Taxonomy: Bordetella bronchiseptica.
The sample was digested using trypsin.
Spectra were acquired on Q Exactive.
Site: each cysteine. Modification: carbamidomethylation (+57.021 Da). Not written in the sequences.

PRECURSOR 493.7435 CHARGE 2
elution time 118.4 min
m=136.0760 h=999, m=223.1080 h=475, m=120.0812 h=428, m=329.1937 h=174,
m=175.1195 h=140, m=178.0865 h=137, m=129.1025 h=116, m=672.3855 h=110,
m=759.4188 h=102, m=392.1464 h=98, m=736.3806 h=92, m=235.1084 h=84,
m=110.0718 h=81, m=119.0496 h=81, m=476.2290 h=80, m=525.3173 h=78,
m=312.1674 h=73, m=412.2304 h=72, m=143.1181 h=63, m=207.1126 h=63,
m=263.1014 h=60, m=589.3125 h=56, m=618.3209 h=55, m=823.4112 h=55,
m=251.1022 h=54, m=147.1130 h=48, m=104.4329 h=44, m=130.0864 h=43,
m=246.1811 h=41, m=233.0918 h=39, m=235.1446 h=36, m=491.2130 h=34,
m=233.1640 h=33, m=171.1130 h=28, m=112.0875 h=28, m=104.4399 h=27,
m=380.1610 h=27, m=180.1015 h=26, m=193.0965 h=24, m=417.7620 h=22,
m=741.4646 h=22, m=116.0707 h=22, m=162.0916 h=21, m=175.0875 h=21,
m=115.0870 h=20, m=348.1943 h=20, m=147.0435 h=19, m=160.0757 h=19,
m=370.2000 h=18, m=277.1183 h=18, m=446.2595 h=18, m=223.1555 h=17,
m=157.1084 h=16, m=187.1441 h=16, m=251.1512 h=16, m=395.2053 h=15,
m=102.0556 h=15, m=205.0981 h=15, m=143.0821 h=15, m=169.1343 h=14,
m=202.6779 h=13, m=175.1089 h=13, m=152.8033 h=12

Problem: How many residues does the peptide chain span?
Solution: 8 residues.

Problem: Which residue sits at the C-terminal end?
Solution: Residue: arginine (R).

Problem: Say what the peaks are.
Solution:
y1 175.1195
y3 329.1937
y4 476.2290
y5 589.3125
y6 736.3806
y7 823.4112
b2 251.1022
y1-H2O 157.1084
y3-NH3 312.1674
y4-CH4SO 412.2304
y5-CH4SO 525.3173
y6-CH4SO 672.3855
y7-CH4SO 759.4188
b2-H2O 233.0918
b3-H2O 380.1610
a2 223.1080
internal SF-CO 207.1126
internal SF 235.1084
internal SFL 348.1943
imm. R-NH3 112.0875
imm. F 120.0812
imm. Y 136.0760

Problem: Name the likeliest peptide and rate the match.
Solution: YSFLM[Oxidation]PGR (confidence 99%)

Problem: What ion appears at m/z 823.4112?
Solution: The peak at m/z 823.4112 is the ion y7, which here means the last 7 residues (SFLMPGR), charge 1+.

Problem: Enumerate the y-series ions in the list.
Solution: y1, y3, y4, y5, y6 and y7.

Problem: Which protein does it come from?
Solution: Hydantoinase B/oxoprolinase (L490_2794, A0ABR4RJK1), residues 572 to 579.

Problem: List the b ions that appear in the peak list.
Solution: b2.